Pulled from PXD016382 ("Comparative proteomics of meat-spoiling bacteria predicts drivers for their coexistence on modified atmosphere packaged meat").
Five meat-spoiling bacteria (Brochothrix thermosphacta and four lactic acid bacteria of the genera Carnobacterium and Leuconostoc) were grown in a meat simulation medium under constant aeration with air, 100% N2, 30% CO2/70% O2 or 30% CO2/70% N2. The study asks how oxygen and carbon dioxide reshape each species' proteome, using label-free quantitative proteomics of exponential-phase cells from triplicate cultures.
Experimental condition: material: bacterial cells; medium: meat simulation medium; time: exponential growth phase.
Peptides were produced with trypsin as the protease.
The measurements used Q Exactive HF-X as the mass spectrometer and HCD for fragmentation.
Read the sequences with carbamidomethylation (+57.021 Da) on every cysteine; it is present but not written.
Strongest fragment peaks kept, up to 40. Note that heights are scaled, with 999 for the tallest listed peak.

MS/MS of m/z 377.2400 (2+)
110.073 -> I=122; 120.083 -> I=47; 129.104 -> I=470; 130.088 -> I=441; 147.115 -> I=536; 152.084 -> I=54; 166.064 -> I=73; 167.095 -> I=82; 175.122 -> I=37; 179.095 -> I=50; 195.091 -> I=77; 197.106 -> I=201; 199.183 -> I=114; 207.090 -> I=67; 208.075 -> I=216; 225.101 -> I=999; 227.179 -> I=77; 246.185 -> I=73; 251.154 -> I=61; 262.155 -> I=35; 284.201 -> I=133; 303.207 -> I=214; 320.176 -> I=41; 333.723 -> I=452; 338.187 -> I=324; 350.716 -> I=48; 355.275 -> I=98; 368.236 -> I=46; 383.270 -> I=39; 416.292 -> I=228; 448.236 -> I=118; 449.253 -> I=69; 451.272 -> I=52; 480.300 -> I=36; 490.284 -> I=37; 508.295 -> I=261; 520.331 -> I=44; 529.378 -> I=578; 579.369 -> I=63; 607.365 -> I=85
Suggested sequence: SHLLGVK
Conf.: near certain
PTMs: none
Theoretical neutral mass: 752.4545 Da
Neutral mass: 752.465 Da
Peptide ends: one end was not made by the enzyme
Residues whose order the peaks leave open: none
Fragment matches: y1 = 147.12, y2 = 246.19, y3 = 303.21, y4 = 416.29, y5 = 529.38, y6++ = 333.72, b2 = 225.10, b3 = 338.19, b4 = 451.27, b5 = 508.30, b6 = 607.37, y1-H2O = 129.10, y1-NH3 = 130.09, b2-H2O = 207.09, b3-H2O = 320.18, b5-H2O = 490.28, a2 = 197.11, a5 = 480.30, a6 = 579.37, precursor-H2O++ = 368.24, LL-CO internal = 199.18, LL internal = 227.18, HL internal = 251.15, LLG internal = 284.20, LLGV internal = 383.27, immonium H = 110.07